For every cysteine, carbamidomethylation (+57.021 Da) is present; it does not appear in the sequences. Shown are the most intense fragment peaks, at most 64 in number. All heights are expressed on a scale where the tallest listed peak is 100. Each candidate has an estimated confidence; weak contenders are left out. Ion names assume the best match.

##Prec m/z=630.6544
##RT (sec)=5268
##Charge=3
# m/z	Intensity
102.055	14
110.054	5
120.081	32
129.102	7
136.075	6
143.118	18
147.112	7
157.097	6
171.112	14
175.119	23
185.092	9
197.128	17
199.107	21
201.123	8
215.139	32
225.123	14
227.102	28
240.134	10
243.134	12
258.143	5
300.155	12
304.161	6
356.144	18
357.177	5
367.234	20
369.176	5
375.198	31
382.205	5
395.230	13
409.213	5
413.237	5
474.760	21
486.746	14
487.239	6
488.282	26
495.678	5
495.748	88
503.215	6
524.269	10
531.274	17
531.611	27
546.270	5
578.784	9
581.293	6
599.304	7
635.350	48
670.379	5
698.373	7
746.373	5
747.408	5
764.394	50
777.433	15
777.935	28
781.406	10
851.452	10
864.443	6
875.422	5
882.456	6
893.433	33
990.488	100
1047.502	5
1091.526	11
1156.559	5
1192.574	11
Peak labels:
ion	m/z
a1	102.055
imm(F)	120.081
int. GV-CO	129.102
int. LG-CO	143.118
int. GV	157.097
int. LG	171.112
y1	175.119
int. TP	199.107
int. VT	201.123
a2	215.139
b2-H2O	225.123
int. PE	227.102
int. GVT-H2O	240.134
b2	243.134
int. GVT	258.143
b3	300.155
y2	304.161
int. PEE	356.144
int. GLEG	357.177
y3	375.198
b4-H2O	395.230
b4	413.237
y8-H2O 2+	486.746
y8-NH3 2+	487.239
y4	488.282
y8 2+	495.748
int. PEEF	503.215
b5-H2O	524.269
y9 2+	546.270
b6-H2O	581.293
b6	599.304
y5	635.350
a7	670.379
b7	698.373
y6-H2O	746.373
y6	764.394
b8-H2O	781.406
y7-H2O	875.422
b9-H2O	882.456
y7	893.433
y8	990.488
y9	1091.526
y10	1192.574
Best candidate: ELGLEGVTTPEEFIAER, probability 0.99
Error: -0.2 ppm
Organism: Marchantia polymorpha

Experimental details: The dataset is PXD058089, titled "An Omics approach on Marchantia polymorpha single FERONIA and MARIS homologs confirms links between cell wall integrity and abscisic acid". Sample origin: Marchantia polymorpha. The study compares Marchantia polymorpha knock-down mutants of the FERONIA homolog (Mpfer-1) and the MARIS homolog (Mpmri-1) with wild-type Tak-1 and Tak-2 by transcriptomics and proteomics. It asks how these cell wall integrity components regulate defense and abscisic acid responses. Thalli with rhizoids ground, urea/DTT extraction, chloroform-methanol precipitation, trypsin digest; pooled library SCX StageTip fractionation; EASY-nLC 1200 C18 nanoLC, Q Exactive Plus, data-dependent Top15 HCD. Sample details: run type: fraction series; material: thallus with rhizoids; pooled conditions: Tak-1, Tak-2, Mpfer-1, Mpmri-1; extract: strong cation exchange fractionation; fraction: SCX fraction 6. Proteolysis was carried out with trypsin. Instrument: Q Exactive Plus (fragmentation by HCD).